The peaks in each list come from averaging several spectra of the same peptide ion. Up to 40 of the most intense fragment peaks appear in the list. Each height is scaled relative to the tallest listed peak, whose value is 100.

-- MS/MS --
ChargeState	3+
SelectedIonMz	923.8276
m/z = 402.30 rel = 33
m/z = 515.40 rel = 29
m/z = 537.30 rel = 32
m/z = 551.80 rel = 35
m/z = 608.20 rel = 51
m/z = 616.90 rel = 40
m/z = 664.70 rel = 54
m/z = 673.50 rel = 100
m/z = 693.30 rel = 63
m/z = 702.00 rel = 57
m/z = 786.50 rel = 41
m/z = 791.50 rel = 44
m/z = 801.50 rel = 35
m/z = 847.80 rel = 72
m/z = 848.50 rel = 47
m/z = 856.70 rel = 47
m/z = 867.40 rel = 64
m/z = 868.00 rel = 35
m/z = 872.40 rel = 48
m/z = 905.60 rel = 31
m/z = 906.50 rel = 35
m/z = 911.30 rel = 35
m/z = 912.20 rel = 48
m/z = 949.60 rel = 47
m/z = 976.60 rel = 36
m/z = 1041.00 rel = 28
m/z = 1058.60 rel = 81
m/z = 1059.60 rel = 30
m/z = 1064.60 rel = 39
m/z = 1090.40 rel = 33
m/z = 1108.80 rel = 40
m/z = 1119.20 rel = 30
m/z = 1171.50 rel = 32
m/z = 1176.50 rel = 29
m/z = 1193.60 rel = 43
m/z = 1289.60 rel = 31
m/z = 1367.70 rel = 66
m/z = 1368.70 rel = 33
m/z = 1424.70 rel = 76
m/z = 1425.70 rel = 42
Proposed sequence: QRGPDEEHLGILGPVIWAEVGDIIR [fairly confident, 90%]
Chemical formula: C124H197N35O37
Calculated mass: 2768.4610 Da
Matched intensity: 50%
Residues whose order the peaks leave open: Q1-D5, E6-H8, L9-I11, P14-V15, E19-R25
Ions assigned:
y7: 801.50
y8: 872.40
y9: 1058.60
y10: 1171.50
y12: 1367.70
y13: 1424.70
y17^2: 911.30
y20^2: 1108.80
b11^2: 616.90
b12^2: 673.50
b13^2: 702.00
b16^2: 856.70
b17^2: 949.60
b21-NH3^2: 1119.20
b19-NH3^2 or b19-H2O^2: 1041.00
b22-NH3^2 or b22-H2O^2: 1176.50
y9 isotope: 1059.60
y12 isotope: 1368.70
y13 isotope: 1425.70

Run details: The origin of the sample is Rattus norvegicus. The peptide ions were fragmented by CID. MS2 resolution: low (0.5 m/z tolerance).